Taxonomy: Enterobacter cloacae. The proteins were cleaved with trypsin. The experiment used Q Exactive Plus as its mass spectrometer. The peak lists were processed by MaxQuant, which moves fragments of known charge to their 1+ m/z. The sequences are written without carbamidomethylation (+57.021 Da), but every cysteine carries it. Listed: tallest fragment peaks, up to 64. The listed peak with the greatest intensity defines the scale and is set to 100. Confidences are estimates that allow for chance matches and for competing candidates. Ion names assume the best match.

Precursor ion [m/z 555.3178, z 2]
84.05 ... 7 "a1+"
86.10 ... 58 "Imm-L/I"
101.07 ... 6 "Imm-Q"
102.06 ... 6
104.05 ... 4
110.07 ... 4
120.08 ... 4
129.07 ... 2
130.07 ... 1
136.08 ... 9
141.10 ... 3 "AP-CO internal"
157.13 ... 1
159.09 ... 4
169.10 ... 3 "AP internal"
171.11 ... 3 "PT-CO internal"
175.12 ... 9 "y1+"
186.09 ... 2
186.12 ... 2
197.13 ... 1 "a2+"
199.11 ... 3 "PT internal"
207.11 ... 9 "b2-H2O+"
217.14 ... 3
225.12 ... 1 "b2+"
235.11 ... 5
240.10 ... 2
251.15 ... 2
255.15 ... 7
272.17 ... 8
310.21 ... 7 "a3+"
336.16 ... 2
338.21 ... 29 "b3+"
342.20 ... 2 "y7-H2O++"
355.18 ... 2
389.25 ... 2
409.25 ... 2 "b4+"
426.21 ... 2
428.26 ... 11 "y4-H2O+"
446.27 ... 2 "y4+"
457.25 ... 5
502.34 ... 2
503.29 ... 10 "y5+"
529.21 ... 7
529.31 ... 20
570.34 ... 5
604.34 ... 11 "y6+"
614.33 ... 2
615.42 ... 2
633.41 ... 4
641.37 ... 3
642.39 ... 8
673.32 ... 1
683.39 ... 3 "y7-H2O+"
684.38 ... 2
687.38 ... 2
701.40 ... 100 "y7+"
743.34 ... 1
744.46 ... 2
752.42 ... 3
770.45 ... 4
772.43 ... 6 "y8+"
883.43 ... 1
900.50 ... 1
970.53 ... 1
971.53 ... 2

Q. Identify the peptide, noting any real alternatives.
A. (pyro)-QLLAPTGSIAR - 99%

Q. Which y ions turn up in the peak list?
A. y1, y4, y5, y6, y7 and y8.

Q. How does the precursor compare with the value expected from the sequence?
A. The expected m/z is 555.3193, making the error -2.7 ppm.